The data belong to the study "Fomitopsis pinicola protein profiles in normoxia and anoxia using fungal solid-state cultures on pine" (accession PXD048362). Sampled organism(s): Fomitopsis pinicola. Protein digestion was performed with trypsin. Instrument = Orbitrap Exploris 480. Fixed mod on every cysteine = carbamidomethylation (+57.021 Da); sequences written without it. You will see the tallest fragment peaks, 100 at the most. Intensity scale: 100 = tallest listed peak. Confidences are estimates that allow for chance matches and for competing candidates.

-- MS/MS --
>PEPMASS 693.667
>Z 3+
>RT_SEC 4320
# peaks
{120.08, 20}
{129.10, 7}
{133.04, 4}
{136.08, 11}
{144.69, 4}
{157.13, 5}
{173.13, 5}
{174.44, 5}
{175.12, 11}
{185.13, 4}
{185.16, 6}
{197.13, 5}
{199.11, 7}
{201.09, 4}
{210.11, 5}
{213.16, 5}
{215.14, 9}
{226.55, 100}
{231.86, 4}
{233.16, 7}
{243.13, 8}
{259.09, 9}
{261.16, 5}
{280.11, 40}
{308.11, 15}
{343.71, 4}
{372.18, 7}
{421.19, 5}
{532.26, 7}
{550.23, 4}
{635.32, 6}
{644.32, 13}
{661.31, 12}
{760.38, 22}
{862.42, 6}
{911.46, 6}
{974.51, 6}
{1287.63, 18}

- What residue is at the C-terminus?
  R, that is, arginine.

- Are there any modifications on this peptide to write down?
  None to report.

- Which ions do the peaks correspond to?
  y1 175.12 | y4 532.26 | y5 661.31 | y6 760.38 | y8 974.51 | y11 1287.63 | y11 2+ 644.32 | b2 308.11 | b3 421.19 | b4 550.23 | y6-NH3 2+ 372.18 | y11-H2O 2+ 635.32 | a1 133.04 | a2 280.11 | IV-CO internal 185.16 | TI-H2O internal 197.13 | PT internal 199.11 | IV internal 213.16 | TI internal 215.14 | IE internal 243.13 | EE internal 259.09 | immonium F 120.08 | immonium Y 136.08

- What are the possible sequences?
  CFIEELPTDTIVEGHYR (0.99)